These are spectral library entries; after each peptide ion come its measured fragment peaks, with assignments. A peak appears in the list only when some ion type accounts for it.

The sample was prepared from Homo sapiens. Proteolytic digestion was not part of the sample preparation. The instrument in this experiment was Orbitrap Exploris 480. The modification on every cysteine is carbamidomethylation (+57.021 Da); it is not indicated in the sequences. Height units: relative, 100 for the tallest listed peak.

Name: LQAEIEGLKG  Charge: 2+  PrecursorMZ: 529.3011
[102.055, 15] E immonium
[201.087, 3] AE internal
[204.135, 14] y2
[214.155, 4] a2
[225.123, 16] b2-NH3
[242.150, 46] b2
[242.185, 4] LK internal
[313.187, 6] b3
[374.240, 11] y4
[425.199, 3] b4-NH3
[442.233, 3] b4
[463.751, 13] y9-H2O^2
[472.755, 4] y9^2
[485.276, 3] y5-H2O
[503.284, 12] y5
[520.790, 6] prec-NH3^2
[616.374, 12] y6
[745.413, 15] y7
[816.448, 100] y8
[927.478, 17] y9-NH3
[944.504, 13] y9
ID confidence: 99%